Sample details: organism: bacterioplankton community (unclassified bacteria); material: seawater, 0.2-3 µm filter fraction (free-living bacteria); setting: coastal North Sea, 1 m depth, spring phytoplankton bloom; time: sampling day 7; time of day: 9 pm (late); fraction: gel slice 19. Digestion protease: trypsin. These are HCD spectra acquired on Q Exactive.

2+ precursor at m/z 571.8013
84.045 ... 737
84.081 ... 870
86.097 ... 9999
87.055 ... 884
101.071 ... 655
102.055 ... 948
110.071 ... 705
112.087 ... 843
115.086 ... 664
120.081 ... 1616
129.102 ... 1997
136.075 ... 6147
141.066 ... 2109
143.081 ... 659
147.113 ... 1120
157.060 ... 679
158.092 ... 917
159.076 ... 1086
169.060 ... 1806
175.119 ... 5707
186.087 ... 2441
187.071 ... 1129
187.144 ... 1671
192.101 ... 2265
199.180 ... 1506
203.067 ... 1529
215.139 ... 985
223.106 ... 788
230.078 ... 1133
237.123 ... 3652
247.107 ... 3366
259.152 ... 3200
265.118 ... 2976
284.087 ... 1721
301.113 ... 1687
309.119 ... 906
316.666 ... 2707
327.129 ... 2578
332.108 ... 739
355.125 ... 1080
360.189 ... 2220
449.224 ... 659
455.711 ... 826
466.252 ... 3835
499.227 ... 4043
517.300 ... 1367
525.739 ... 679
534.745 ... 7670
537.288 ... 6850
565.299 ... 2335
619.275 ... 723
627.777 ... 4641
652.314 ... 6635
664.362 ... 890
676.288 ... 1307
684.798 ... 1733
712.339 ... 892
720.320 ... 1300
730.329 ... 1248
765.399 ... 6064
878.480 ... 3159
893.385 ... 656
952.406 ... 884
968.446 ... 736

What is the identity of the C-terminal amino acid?
Arginine, written R.

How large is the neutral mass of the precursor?
1141.588 Da, where the mass equals 2 times (m/z − 1.00728).

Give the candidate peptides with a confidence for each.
{"YTIIDAPGHR": "99%"}

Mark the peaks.
imm. L/I 86.097 | imm. H 110.071 | imm. R-NH3 112.087 | imm. Y 136.075 | y1-NH3 158.092 | int DA-CO 159.076 | y1 175.119 | int DA 187.071 | int TI-CO 187.144 | int TI 215.139 | a2 237.123 | b2-H2O 247.107 | b2 265.118 | b3-H2O 360.189 | y4-NH3 449.224 | y4 466.252 | y5 537.288 | y6 652.314 | y7 765.399 | y8 878.480

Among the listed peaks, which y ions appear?
y1, y4, y5, y6, y7 and y8.

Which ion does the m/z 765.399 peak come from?
The ion at m/z 765.399 is y7, corresponding to the last 7 residues (IDAPGHR), charge 1+.

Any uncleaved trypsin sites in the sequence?
The peptide contains none.

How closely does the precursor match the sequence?
Theory gives m/z 571.8013; the error is then 0.0 ppm.